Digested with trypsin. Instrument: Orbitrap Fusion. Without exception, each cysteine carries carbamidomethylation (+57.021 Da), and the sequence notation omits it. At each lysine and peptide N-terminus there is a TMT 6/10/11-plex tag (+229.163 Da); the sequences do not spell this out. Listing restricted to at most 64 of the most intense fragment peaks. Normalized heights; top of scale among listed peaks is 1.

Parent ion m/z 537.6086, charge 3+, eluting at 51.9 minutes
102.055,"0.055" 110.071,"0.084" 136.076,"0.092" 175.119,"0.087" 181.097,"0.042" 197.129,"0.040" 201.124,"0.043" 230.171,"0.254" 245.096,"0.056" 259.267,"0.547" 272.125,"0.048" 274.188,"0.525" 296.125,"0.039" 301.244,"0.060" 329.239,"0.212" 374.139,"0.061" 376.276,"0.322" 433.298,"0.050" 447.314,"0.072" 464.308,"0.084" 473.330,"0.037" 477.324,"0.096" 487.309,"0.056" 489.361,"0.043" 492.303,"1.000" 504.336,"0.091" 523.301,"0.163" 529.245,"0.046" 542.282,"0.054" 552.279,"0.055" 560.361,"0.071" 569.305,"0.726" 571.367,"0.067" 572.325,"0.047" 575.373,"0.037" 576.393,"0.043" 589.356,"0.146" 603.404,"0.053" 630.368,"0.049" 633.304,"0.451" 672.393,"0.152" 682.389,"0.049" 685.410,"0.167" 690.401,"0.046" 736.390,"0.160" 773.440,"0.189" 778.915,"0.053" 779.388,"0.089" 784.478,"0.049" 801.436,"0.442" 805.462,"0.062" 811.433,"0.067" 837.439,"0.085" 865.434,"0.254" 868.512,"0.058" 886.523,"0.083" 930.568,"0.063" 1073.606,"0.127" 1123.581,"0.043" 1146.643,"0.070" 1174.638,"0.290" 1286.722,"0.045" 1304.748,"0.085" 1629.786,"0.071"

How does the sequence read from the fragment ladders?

For precursor m/z 537.6086 and charge 3+: neutral mass 1609.804 Da.

Series: y; read from: C-terminus; start: water plus a proton (19.018):
y1 175.119: +156.101 = R
y2 274.188: +99.069 = V
y ion 633.304: +359.116 = a stretch that the mass alone does not identify
Step from the final y ion to the whole peptide (MH+): 977.51 = a stretch that the mass alone does not identify

b ions: N-terminus first, starting mass one proton (1.007):
b1 329.239: +328.232 = V with the terminal +229.16
b2 492.303: +163.064 = Y
b3 589.356: +97.053 = P
b4 736.390: +147.034 = M(+15.99)
b5 865.434: +129.044 = E

Joining the ladders at b 865.434 and y 633.304: 113.08 = L/I

These steps get as far as VYPM(ox)EL[gap 359.116]VR, leaving the gaps open. L = Leu or Ile.

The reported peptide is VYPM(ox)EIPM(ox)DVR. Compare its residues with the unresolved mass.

359.116 Da is PM(ox)D, whose residues add up to 359.115.
Peptide mass: 1609.805 Da (calculated).

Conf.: 99%
Assignments: {"175.12": "y1", "274.19": "y2", "633.30": "y5", "329.24": "b1", "492.30": "b2", "589.36": "b3", "736.39": "b4", "865.43": "b5", "569.31": "y5-CH4SO", "682.39": "y6-CH4SO", "811.43": "y7-CH4SO", "672.39": "b4-CH4SO", "801.44": "b5-CH4SO", "301.24": "a1", "464.31": "a2", "837.44": "a5", "374.14": "int PM(ox)E", "102.06": "imm E", "136.08": "imm Y", "230.17": "cleaved tag"}